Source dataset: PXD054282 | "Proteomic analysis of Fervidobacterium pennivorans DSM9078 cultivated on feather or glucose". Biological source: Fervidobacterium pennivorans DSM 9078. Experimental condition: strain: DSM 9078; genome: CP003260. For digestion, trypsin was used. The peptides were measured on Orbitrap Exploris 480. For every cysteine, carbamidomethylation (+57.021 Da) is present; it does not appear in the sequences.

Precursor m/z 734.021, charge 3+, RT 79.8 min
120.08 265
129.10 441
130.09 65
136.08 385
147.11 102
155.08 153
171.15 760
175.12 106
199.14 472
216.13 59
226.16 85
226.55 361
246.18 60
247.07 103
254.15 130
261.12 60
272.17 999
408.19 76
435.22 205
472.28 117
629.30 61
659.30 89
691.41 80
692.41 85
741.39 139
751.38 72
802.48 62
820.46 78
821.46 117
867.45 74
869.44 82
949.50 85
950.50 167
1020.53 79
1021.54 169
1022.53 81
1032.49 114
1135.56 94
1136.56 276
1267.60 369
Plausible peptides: {"YGKLEIYPEDYTVFYDGK": "60%"}
Neutral mass: 2199.041 Da
Peak assignments:
147.11  y1
629.30  y5
867.45  b7
129.10  y1-H2O
130.09  y1-NH3
120.08  imm. F
136.08  imm. Y
Probable second peptide in the scan: VVMDAEEAFNIVK (2+, m/z 732.87): b2 199.14, y2 246.18, y6 691.41, y7 820.46, y8 949.50, y10 1135.56